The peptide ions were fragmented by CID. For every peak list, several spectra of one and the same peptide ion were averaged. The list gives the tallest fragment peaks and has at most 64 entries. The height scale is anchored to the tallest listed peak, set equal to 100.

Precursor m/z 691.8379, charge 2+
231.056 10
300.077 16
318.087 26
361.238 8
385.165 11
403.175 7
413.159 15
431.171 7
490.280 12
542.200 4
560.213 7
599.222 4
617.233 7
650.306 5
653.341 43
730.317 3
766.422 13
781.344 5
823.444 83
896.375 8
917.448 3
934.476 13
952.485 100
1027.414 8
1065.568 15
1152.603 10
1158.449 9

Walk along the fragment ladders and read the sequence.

For the precursor at m/z 691.8379 in charge state 2+, the neutral mass is 1381.661 Da.

From a start of water plus a proton (19.018), the y ions read from the C-terminal end:
y ion 361.238: +342.220 = residues not identified by this step
y ion 490.280: +129.042 = E
y ion 653.341: +163.061 = Y
y ion 766.422: +113.081 = L/I
y ion 823.444: +57.022 = G
y ion 952.485: +129.041 = E
y ion 1065.568: +113.083 = L/I
y ion 1152.603: +87.035 = S
Intact peptide (MH+) less the final y ion: 230.07 = a gap consistent with D + D

b series, reading in from the N-terminus, initial value a proton (1.007):
b2 231.056: +230.049 = a gap consistent with D + D
b3 318.087: +87.031 = S
b4 431.171: +113.084 = L/I
b5 560.213: +129.042 = E
b6 617.233: +57.020 = G
b7 730.317: +113.084 = L/I

These singly charged ions give only part of the sequence: (230.049 Da)SLEGLYE(342.220 Da). Read L as L or I.

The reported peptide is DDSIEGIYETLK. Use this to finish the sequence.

- DD: calculated 230.054, observed 230.049
- TLK: calculated 342.227, observed 342.220
Calculated mass 1381.661 Da; observed 1381.661 Da.

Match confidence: near certain, 99%
Ions assigned: 952.485 = y8, 823.444 = y7, 653.341 = y5, 318.087 = b3, 300.077 = b3-H2O, 1065.568 = y9, 413.159 = b4-H2O, 766.422 = y6, 934.476 = y8-H2O, 490.280 = y4, 231.056 = b2, 1152.603 = y10, 361.238 = y3, 431.171 = b4, 560.213 = b5, 617.233 = b6, 403.175 = a4, 542.200 = b5-H2O, 599.222 = b6-H2O, 730.317 = b7